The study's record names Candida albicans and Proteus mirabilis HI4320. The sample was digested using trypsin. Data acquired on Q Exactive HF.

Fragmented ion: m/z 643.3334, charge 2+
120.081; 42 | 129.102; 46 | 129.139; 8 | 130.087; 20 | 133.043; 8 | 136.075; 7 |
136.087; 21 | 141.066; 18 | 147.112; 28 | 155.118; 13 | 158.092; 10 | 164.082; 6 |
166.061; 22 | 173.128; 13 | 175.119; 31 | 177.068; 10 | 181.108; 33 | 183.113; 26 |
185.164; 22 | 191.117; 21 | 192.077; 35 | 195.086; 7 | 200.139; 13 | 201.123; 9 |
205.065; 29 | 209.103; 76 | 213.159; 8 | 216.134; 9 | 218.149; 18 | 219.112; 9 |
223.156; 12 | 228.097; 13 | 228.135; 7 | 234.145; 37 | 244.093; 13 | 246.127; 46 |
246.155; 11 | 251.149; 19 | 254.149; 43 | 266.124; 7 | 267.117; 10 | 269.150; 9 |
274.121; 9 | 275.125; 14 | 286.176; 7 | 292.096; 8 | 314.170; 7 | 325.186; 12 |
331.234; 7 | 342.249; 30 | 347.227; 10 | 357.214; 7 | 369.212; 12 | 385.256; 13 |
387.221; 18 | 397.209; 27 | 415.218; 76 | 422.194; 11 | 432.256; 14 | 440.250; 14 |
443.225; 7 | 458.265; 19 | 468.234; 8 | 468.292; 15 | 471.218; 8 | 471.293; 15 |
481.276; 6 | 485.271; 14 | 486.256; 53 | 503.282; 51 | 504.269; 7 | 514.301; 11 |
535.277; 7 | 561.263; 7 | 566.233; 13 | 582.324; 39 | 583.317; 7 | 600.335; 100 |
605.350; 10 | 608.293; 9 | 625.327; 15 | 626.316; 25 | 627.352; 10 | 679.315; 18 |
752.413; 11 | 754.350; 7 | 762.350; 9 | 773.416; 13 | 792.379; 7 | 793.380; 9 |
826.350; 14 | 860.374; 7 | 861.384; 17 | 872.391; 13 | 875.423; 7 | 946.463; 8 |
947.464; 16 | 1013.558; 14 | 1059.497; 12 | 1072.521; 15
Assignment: AHGGENIM(ox)IISK, 0.99
Mods: oxidation on M8; Chemical formula: C54H92N16O18S; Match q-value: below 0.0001; Neutral mass: 1284.652 Da; Residues the ladder does not order: A1-H2, G4-N6
Peak identities: 147.112 y1, 234.145 y2, 347.227 y3, 209.103 b2, 266.124 b3, 566.233 b6, 679.315 b7, 826.350 b8, 129.102 y1-H2O, 130.087 y1-NH3, 216.134 y2-H2O, 1013.558 y10-CH4SO, 762.350 b8-CH4SO, 181.108 a2
Probable co-eluting peptide: M(ox)GSEIFHHLAK [z=2] - 205.065 b2, 218.149 y2, 292.096 b3, 331.234 y3, 468.292 y4, 605.350 y5